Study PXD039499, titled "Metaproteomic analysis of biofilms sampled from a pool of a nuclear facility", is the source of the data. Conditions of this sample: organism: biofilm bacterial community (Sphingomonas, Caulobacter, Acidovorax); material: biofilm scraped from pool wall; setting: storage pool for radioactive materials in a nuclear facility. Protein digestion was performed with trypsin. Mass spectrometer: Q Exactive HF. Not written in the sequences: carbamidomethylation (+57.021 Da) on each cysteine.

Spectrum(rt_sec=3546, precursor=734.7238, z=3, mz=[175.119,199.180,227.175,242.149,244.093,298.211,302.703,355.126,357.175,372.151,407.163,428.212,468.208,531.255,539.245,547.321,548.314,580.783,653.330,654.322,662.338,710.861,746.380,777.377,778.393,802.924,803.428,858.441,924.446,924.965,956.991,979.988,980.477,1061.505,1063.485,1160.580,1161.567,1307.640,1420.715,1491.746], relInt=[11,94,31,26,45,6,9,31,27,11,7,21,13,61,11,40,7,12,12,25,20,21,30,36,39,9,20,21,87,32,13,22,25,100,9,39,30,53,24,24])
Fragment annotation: 175.119: y1 +R, 547.321: y5, 662.338: y6 +D, 777.377: y7 +D, 924.446: y8 +F, 1061.505: y9 +H, 531.255: y9++, 1160.580: y10 +V, 580.783: y10++, 1307.640: y11 +F, 654.322: y11++, 1420.715: y12 +L, 710.861: y12++, 1491.746: y13 +A, 746.380: y13++, 802.924: y14++ +L, 227.175: b2 +IL, 858.441: y15-NH3++, 979.988: y17-NH3++, 199.180: a2, 242.149: int. LQ, 244.093: int. QD, 298.211: int. LAL, 357.175: int. LQD, 372.151: int. QDQ, 428.212: int. DQLA
Rank 1: ILQDQLALFVHFDDSALTR
Conf.: secure
Mods: none | Chemical formula: C100H156N26O30 | Error: +0.7 ppm | Matched intensity: 78% | Precursor neutral mass: 2201.150 Da